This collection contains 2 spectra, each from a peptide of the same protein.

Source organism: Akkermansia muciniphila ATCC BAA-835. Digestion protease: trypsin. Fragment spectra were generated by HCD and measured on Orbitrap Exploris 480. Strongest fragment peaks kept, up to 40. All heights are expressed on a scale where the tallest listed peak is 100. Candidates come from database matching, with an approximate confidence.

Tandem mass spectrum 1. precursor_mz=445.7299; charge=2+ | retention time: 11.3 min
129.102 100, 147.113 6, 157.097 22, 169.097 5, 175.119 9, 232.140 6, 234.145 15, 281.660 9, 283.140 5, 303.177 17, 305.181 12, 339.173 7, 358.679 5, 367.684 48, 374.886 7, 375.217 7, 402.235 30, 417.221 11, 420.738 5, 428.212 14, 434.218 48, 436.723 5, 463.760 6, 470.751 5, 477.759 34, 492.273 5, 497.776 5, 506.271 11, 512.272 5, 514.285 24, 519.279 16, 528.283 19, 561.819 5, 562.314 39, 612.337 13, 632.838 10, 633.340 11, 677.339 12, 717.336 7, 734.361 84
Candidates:
1. GVGDKMAGR (confident, 99%)
Annotated peaks:
129.102	a2
734.361	y7
434.218	y4
367.684	y7(2+)
562.314	y5
157.097	b2
303.177	y3
677.339	y6
417.221	y8(2+)
175.119	y1
281.660	y5(2+)
339.173	y6(2+)
717.336	y7-NH3
232.140	y2
436.723	parent-H2O(2+)

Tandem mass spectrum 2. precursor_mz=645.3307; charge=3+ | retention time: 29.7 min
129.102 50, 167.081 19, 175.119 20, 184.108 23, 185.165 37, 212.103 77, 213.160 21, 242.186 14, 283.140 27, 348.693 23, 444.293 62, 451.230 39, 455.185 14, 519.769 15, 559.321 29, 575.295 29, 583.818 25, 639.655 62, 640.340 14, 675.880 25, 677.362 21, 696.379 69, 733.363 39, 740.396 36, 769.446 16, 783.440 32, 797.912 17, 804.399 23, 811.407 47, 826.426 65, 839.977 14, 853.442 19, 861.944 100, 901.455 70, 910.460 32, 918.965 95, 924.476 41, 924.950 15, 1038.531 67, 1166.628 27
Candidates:
1. PNAGDEALKNLDHDGVIR (confident, 99%)
Annotated peaks:
861.944	y16(2+)
918.965	y17(2+)
212.103	b2
696.379	y6
1038.531	y9
826.426	y15(2+)
444.293	y4
639.655	parent-NH3(3+)
811.407	y7
185.165	int(VI-CO)
740.396	y13(2+)
910.460	y17-NH3(2+)
559.321	y5
1166.628	y10
283.140	b3
675.880	y12(2+)
583.818	y10(2+)
348.693	y6(2+)
184.108	a2
213.160	int(VI)
175.119	y1
797.912	y14(2+)
519.769	y9(2+)
242.186	int(LK)
455.185	b5

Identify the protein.
DNA-directed RNA polymerase subunit beta (rpoB, B2UQY2).

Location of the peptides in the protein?
PNAGDEALKNLDHDGVIR (803-820), GVGDKMAGR (1031-1039).

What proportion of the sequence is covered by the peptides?
27 of 1312 residues (2%).